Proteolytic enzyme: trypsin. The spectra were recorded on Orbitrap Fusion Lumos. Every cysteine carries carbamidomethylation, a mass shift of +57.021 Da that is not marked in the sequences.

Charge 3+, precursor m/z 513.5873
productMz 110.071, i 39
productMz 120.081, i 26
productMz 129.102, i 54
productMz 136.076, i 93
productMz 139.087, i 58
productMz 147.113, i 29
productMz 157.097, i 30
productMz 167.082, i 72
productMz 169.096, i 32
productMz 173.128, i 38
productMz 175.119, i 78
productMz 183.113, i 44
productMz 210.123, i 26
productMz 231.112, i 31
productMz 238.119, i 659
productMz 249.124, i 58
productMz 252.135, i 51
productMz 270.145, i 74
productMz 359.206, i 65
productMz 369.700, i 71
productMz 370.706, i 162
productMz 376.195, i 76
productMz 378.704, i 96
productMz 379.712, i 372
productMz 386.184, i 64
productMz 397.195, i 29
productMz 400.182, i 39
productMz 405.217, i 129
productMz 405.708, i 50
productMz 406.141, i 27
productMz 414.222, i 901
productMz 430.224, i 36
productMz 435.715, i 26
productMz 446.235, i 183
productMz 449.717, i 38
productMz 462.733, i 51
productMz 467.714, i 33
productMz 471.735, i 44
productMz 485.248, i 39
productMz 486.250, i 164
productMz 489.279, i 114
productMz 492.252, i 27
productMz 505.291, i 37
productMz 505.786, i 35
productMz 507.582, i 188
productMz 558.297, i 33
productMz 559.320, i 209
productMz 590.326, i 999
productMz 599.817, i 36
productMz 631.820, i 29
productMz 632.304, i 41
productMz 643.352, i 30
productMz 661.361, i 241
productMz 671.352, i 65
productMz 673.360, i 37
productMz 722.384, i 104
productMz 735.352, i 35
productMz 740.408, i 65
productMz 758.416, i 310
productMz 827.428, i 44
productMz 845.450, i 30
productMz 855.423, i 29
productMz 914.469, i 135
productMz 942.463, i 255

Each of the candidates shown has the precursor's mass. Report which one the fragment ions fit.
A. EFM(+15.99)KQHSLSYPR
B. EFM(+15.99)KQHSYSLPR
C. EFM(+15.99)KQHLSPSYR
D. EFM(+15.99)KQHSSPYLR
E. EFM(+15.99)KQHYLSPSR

Candidate E, EFM(+15.99)KQHYLSPSR.

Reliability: 99%
Peak assignments:
  175.119 y1
  359.206 y3
  446.235 y4
  559.320 y5
  722.384 y6
  430.224 y7^2
  558.297 y9^2
  631.820 y10^2
  485.248 y8-18^2
  599.817 y10-64^2
  406.141 b3-18
  400.182 b6-18^2
  249.124 a2
  492.252 prec-64^3
  507.582 prec-18^3
  110.071 imm. H
  120.081 imm. F
  136.076 imm. Y